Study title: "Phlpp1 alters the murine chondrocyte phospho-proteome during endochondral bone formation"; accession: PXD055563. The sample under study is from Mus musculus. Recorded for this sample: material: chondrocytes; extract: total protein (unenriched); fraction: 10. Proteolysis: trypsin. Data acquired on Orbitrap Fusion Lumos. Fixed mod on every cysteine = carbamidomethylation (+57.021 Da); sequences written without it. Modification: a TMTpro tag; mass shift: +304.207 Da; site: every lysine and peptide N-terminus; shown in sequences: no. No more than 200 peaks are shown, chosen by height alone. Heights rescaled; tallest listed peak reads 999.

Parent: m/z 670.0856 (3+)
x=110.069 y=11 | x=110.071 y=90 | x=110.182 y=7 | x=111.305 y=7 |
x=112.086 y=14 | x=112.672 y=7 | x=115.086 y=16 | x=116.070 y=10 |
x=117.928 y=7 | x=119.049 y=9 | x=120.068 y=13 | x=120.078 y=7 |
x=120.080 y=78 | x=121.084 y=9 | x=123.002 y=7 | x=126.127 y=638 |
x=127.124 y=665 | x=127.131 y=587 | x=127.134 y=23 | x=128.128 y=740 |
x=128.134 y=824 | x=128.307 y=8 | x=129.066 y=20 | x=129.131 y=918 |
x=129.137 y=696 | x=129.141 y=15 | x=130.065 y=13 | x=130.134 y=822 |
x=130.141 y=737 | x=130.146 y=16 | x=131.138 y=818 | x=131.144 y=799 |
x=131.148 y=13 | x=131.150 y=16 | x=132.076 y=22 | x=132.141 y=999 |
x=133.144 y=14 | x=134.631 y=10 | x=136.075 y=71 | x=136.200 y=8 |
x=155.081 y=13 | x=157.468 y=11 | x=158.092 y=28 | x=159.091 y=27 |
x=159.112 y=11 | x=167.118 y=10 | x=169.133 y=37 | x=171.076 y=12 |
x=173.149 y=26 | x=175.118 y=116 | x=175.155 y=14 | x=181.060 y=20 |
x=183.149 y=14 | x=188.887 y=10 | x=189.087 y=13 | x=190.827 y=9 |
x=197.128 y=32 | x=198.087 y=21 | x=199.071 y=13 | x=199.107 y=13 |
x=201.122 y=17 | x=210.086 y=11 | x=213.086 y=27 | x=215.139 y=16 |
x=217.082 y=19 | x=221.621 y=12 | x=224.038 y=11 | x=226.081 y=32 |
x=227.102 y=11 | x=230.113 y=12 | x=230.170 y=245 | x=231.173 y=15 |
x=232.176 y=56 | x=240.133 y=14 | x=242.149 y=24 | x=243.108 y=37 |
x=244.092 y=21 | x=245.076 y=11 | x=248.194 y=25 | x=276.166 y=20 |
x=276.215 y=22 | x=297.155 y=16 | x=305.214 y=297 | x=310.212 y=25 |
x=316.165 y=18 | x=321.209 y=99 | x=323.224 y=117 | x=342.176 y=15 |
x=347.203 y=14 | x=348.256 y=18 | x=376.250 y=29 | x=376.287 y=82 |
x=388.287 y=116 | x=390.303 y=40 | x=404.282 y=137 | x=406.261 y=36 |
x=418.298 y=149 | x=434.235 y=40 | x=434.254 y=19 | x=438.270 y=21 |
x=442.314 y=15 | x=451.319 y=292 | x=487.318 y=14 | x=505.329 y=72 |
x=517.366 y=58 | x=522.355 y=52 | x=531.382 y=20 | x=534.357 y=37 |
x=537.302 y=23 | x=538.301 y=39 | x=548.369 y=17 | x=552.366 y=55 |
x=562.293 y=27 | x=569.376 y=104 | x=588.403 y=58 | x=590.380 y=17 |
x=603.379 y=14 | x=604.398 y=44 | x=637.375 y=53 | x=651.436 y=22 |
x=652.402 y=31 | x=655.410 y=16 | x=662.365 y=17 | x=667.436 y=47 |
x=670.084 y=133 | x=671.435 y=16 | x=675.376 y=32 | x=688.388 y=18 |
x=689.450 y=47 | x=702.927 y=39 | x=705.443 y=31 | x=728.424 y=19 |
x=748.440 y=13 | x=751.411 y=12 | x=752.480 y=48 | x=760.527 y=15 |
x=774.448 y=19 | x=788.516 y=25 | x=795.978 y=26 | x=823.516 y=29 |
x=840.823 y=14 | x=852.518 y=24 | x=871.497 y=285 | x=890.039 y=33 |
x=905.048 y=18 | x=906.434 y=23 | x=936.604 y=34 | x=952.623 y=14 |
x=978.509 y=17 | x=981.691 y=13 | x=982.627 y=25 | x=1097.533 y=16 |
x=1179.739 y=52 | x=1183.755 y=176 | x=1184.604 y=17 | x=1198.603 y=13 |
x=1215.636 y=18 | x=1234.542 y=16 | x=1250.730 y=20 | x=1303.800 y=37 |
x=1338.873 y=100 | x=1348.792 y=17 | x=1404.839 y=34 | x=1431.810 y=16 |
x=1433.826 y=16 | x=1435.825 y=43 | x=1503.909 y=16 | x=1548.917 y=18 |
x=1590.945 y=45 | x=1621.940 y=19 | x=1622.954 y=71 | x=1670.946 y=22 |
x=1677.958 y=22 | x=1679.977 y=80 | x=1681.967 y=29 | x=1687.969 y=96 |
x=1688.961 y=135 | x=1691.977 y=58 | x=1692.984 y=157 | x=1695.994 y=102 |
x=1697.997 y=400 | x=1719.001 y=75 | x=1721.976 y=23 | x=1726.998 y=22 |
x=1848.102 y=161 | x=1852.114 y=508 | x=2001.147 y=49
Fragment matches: R-NH3 immonium (112.086) | tag reporter (126.127) | tag reporter (127.124) | tag reporter (127.131) | tag reporter (127.134) | tag reporter (128.128) | tag reporter (128.134) | tag reporter (129.131) | tag reporter (129.137) | tag reporter (129.141) | tag reporter (130.134) | tag reporter (130.141) | tag reporter (130.146) | tag reporter (131.138) | tag reporter (131.144) | tag reporter (131.148) | tag reporter (131.150) | tag reporter (132.141) | tag reporter (133.144) | y1-NH3 (158.092) | y1 (175.118) | y2 (276.166) | cleaved tag (305.214) | y3 (347.203) | a1 (390.303) | b1 (418.298) | y4 (434.235) | b2-H2O (487.318) | b2 (505.329) | y5 (562.293) | b5^2+ (569.376) | b3 (604.398) | y9^2+ (652.402) | b7^2+ (667.436) | precursor^3+ (670.084) | y6 (675.376) | y10^2+ (702.927) | b4 (705.443) | y7 (774.448) | y12^2+ (795.978) | y8 (871.497) | y9 (1303.800) | y10 (1404.839) | y11 (1503.909) | y12 (1590.945)
Ranked matches:
1. LSVTKPVLQSATR (near certain, 99%)
Explained intensity: 65% | Bonds covered: 12 of 12 | Protein match: Cyclic AMP-dependent transcription factor ATF-6 alpha (Atf6, F6VAN0) | Residues: 273-285 | Measured neutral mass: 2007.235 Da